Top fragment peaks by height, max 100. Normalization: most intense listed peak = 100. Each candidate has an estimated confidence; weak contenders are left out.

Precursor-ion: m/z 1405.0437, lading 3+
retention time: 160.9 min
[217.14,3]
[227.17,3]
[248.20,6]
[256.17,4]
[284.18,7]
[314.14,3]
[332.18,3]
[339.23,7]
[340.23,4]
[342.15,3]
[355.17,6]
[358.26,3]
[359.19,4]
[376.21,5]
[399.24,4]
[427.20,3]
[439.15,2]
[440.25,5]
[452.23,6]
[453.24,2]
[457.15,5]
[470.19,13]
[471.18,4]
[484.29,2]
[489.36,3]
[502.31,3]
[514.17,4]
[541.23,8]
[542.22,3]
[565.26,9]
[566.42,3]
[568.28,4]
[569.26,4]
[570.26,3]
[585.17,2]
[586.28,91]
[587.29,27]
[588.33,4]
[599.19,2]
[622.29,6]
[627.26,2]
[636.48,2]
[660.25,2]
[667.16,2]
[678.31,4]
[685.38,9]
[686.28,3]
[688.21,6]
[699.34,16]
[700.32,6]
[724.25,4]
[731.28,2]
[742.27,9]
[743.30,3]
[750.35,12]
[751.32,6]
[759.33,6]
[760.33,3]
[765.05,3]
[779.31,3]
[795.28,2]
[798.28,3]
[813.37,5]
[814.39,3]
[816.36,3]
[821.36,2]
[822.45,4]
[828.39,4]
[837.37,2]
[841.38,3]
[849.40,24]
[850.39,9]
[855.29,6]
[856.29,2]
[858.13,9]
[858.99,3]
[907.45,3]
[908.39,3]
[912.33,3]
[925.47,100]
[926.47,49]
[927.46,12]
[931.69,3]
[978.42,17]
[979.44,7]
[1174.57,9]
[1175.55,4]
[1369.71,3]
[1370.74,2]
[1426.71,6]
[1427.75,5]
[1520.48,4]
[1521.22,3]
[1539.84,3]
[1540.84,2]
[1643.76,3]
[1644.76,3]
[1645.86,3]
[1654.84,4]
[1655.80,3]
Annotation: 248.20 (y2) | 376.21 (y3) | 452.23 (b4) | 453.24 (b4 iso1) | 489.36 (y4) | 565.26 (b5) | 566.42 (b5 iso1) | 568.28 (y5-H2O) | 586.28 (y5) | 587.29 (y5 iso1) | 622.29 (b6) | 685.38 (y12²⁺) | 699.34 (y6) | 700.32 (y6 iso1) | 750.35 (b7) | 751.32 (b7 iso1) | 828.39 (y7) | 849.40 (b8) | 850.39 (b8 iso1) | 858.13 (b16²⁺) | 907.45 (y8-H2O) | 925.47 (y8) | 926.47 (y8 iso1) | 978.42 (b9) | 979.44 (b9 iso1) | 1174.57 (b11) | 1175.55 (b11 iso1) | 1369.71 (y12) | 1370.74 (y12 iso1) | 1426.71 (y13) | 1427.75 (y13 iso1) | 1539.84 (y14) | 1540.84 (y14 iso1) | 1643.76 (b15) | 1654.84 (y15) | 1655.80 (y15 iso1)
Match: [+57.0215]-GLSHLGQVEPVPWADAFAGPEDDLDLGPFSLPELPLQTK
How sure: toss-up, 45%
Next best: GLSH[+57.0215]LGQVEPVPWADAFAGPEDDLDLGPFSLPELPLQTK - long shot, 25%

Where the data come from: The protein sample was treated with trypsin for digestion. Fragmentation = HCD. Expect fragment mass errors of up to 0.5 m/z.